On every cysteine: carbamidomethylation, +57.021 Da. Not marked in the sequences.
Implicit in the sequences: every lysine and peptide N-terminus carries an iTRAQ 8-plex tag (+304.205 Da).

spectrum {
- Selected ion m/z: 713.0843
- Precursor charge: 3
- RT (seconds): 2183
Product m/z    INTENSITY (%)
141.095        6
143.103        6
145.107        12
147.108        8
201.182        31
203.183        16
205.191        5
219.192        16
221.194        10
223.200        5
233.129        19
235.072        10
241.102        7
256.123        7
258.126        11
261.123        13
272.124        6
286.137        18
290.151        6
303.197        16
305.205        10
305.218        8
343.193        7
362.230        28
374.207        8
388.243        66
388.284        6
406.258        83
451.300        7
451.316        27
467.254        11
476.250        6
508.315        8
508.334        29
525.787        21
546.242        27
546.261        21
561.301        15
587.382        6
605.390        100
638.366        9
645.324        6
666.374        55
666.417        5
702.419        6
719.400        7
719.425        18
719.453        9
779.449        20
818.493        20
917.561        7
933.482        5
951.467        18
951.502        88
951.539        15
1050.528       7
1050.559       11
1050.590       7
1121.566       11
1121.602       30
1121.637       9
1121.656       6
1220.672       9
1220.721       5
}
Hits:
* TPYLGDVAVVVNPGK, 99%
Mods: only the fixed ones
Elemental formula: C84[13C]14H161N23[15N]2O27
Theoretical neutral mass: 2136.2404 Da
Error: -4.4 ppm
Matched intensity: 53%
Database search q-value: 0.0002
Protein match: Dihydropyrimidinase-related protein 5 (Dpysl5, Q9JHU0)
Species: Rattus norvegicus
Order not shown by the fragments: P2-Y3, G5-D6
Assignments:
  233.129 int(PY-CO)
  261.123 int(PY)
  272.124 int(GDV)
  286.137 int(LGD)
  303.197 y3 2+
  374.207 int(PYL)
  406.258 b1
  451.316 y1
  508.334 y2
  605.390 y3
  638.366 a3
  666.374 b3
  719.425 y4
  779.449 b4
  818.493 y5
  917.561 y6
  933.482 b6-H2O
  951.502 b6
  1050.559 b7
  1121.602 b8
  1220.672 b9

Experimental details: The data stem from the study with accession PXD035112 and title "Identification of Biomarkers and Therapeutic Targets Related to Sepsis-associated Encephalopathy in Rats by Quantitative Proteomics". Organism: Rattus norvegicus. For digestion, trypsin was used. The mass spectrometer was TripleTOF 5600.